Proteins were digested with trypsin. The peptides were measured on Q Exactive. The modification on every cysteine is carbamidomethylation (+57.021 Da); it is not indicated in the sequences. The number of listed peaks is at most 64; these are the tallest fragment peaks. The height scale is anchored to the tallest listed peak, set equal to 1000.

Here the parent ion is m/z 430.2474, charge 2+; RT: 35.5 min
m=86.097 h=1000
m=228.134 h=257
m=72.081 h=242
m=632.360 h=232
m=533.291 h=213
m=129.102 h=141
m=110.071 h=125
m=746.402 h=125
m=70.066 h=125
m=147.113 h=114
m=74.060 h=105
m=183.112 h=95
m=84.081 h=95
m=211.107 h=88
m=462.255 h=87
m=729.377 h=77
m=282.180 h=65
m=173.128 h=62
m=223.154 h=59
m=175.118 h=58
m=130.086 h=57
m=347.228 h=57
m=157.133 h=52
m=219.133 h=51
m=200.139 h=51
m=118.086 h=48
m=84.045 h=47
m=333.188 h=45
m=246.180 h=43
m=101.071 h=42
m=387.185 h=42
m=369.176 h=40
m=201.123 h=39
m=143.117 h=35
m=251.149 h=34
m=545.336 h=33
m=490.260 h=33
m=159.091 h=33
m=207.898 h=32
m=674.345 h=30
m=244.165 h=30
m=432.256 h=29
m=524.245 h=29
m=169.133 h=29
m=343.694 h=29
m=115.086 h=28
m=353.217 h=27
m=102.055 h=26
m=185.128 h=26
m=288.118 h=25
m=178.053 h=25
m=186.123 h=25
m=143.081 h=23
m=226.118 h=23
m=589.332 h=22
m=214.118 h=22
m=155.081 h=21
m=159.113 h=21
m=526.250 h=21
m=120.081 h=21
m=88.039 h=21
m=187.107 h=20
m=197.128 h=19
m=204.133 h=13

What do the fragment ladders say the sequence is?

Neutral mass 858.480 Da (precursor m/z 430.2474, 2+).

Start at 19.018 (water plus a proton) and follow the y series from the C-terminus:
y1 147.113: +128.095 = K
y2 246.180: +99.067 = V
y3 347.228: +101.048 = T
y4 462.255: +115.027 = D
y5 533.291: +71.036 = A
y6 632.360: +99.069 = V
y7 746.402: +114.042 = N
What is left from the last y ion to MH+: 113.09 = L/I

Peptide match LNVADTVK; calc. mass 858.481 Da. Telling L from I takes more than these masses.

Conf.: 0.99
Assigned peaks: Imm-V (72.081), Imm-T (74.060), Imm-K-NH3 (84.081), Imm-L/I (86.097), Imm-D (88.039), y1-H2O (129.102), y1-NH3 (130.086), y1 (147.113), internal-TV-CO (173.128), internal-TV-H2O (183.112), internal-NV-CO (186.123), a2 (200.139), internal-TV (201.123), b2-NH3 (211.107), internal-NV (214.118), b2 (228.134), y2 (246.180), internal-ADT (288.118), y3 (347.228), internal-VADT (387.185), y4 (462.255), y5 (533.291), y6 (632.360), y7-NH3 (729.377), y7 (746.402)